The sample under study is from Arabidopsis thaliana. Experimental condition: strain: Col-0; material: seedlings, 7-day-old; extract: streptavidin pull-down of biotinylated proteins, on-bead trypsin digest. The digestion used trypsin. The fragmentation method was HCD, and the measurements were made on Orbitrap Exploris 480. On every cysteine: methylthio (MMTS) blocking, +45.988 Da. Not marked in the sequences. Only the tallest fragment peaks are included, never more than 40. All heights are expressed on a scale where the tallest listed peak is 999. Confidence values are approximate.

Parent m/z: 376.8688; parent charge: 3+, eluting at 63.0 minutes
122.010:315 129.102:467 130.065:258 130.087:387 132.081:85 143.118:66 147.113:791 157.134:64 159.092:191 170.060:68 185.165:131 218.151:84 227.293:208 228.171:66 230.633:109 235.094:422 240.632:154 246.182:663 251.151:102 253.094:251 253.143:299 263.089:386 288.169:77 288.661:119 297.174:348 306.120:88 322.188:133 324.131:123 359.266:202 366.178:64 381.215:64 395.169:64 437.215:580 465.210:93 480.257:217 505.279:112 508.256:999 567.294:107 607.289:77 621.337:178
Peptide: ALHDALCIVK
Confidence in the match: high, 99%
Share of listed intensity explained: 66%
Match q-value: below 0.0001
Neutral mass: 1127.585 Da
Matched peaks: 129.102 = y1-H2O, 130.087 = y1-NH3, 147.113 = y1, 157.134 = a2, 228.171 = y2-H2O, 235.094 = int LC-CO, 246.182 = y2, 251.151 = int LH, 253.094 = int HD, 263.089 = int LC, 322.188 = b3, 324.131 = int HDA, 359.266 = y3, 366.178 = int LHD, 437.215 = b4, 480.257 = a5, 508.256 = b5, 621.337 = b6